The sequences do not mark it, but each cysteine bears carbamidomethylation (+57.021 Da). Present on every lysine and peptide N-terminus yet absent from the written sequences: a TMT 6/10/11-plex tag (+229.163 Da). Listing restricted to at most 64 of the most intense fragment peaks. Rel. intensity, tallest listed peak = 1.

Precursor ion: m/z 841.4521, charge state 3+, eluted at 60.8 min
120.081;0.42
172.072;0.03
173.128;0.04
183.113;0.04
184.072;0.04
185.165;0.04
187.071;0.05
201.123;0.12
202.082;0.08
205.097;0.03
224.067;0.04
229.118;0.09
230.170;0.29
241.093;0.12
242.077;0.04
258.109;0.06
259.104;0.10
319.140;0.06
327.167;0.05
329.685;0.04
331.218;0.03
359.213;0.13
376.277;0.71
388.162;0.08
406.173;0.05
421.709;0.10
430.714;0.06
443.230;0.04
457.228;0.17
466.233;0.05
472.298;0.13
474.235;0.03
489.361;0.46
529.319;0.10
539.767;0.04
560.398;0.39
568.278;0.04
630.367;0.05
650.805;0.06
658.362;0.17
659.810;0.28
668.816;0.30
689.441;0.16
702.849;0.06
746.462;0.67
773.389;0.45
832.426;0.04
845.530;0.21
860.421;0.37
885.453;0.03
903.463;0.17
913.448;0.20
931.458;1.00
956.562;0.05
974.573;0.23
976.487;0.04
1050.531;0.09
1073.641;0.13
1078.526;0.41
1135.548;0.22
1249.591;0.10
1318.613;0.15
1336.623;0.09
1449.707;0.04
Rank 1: ELGEDSAFGNSLVEVGEALK
Certainty: 0.99
Calculated monoisotopic mass: 2521.3317 Da
Matched intensity: 85%
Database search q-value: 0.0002
Protein: Endophilin-A3 (Sh3gl3, O35180)
Observed mass: 2521.334 Da
Explained peaks: b7 931.458, y1 376.277, y5 746.462, y2 489.361, b5 773.389, imm F 120.081, b8 1078.526, y3 560.398, b6 860.421, whole tag 230.170, y7 974.573, b9 1135.548, y6 845.530, b7-H2O 913.448, b4 658.362, a7 903.463, y4 689.441, b11-H2O 1318.613, y8 1073.641, b1 359.213, b2 472.298, internal-GNS-H2O 241.093, internal-SL 201.123, b3 529.319, b10 1249.591, internal-GNS 259.104, b11 1336.623, a8 1050.531, internal-VE 229.118, internal-NS 202.082, internal-GEA 258.109, internal-FGN 319.140, y7-H2O 956.562, a4 630.367, internal-GE 187.071, internal-FGNS 406.173, a6 832.426, b12 1449.707, internal-SL-CO 173.128, internal-NS-H2O 184.072, internal-SL-H2O 183.113, a1 331.218, internal-GN 172.072, internal-FG 205.097

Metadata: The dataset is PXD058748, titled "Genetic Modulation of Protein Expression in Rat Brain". Sample organism: Rattus norvegicus. Sample details: material: whole brain. Digestion: trypsin. MS2 spectra: HCD, acquired on Orbitrap Fusion.